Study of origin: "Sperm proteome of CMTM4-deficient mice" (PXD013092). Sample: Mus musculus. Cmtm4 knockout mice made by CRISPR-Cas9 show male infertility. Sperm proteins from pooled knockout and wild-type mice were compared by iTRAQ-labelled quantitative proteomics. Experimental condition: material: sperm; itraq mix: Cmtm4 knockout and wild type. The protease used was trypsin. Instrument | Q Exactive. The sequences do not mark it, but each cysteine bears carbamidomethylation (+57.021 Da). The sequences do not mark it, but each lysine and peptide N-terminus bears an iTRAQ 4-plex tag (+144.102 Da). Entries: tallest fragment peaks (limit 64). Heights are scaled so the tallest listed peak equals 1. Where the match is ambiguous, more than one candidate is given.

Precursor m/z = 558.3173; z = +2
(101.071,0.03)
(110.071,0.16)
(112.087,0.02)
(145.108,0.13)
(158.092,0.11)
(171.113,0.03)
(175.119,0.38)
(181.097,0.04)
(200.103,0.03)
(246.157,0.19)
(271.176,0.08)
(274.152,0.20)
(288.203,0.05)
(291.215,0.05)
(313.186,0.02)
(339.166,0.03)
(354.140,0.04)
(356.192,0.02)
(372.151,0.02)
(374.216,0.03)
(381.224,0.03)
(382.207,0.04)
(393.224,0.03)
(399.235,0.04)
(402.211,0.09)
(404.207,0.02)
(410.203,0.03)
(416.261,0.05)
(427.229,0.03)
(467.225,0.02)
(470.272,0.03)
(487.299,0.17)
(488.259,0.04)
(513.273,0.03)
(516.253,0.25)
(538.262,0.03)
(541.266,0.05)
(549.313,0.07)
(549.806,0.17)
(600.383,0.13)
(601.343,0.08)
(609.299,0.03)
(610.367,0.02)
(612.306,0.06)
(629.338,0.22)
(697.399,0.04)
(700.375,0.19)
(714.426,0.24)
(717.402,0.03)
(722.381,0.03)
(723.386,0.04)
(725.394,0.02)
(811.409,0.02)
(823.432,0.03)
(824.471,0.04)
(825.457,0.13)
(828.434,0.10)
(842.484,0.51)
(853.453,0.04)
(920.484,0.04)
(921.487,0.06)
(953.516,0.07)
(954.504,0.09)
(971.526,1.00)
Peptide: EQNLAQLR (high)
Modifications: only the fixed ones | Elemental formula: C44[13C]3H82N15[15N]O15 | Source protein: Medium-chain acyl-CoA ligase ACSF2, mitochondrial (Acsf2, Q8VCW8) | Residues: 239-246 | Species: Mus musculus
Assignments:
- 101.071: immonium Q
- 112.087: immonium R-NH3
- 145.108: tag ion
- 158.092: y1-NH3
- 175.119: y1
- 200.103: int. AQ
- 246.157: a1
- 271.176: y2-NH3
- 274.152: b1
- 288.203: y2
- 313.186: int. LAQ
- 356.192: int. QNL
- 374.216: a2
- 399.235: y3-NH3
- 402.211: b2
- 416.261: y3
- 427.229: int. QNLA
- 470.272: y4-NH3
- 487.299: y4
- 488.259: a3
- 516.253: b3
- 549.313: prec-H2O 2+
- 549.806: prec-NH3 2+
- 600.383: y5
- 601.343: a4
- 612.306: b4-NH3
- 629.338: b4
- 697.399: y6-NH3
- 700.375: b5
- 714.426: y6
- 811.409: b6-NH3
- 825.457: y7-NH3
- 828.434: b6
- 842.484: y7